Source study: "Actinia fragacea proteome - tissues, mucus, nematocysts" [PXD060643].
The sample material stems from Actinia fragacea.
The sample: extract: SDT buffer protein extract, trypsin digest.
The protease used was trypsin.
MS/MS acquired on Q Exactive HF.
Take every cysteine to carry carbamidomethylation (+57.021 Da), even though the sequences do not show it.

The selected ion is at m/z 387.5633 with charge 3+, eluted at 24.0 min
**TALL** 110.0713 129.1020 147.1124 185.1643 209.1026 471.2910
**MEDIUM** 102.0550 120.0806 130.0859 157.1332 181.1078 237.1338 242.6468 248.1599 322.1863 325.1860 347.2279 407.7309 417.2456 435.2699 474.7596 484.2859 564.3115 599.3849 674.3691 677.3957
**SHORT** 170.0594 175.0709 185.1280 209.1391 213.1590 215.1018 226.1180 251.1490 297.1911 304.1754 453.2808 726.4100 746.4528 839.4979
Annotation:
ion	m/z
H immonium	110.07
y1-H2O+	129.10
y1+	147.11
b2+	209.10
y1-NH3+	130.09
b5+	564.31
b3+	322.19
internal-HV	237.13
b4+	435.27
b6+	677.40
y4++	242.65
b7++	407.73
internal-AI-CO	157.13
a2+	181.11
y4+	484.29
y3+	347.23
y2+	248.16
E immonium	102.06
b3-H2O+	304.18
internal-HV-CO	209.14
y7+	839.50
y6+	726.41
internal-IH	251.15
internal-AI	185.13
Possible peptides:
#1 HAILEIHVTK: very high
Elemental formula: C53H89N15O14; Precursor mass error: -2.8 ppm; Intensity explained: 69%; Backbone bonds with an ion: 8 of 9; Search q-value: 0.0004; Observed mass: 1159.668 Da; Cleavage: one end was not made by the enzyme; Order not fixed by the main ion series: H1-A2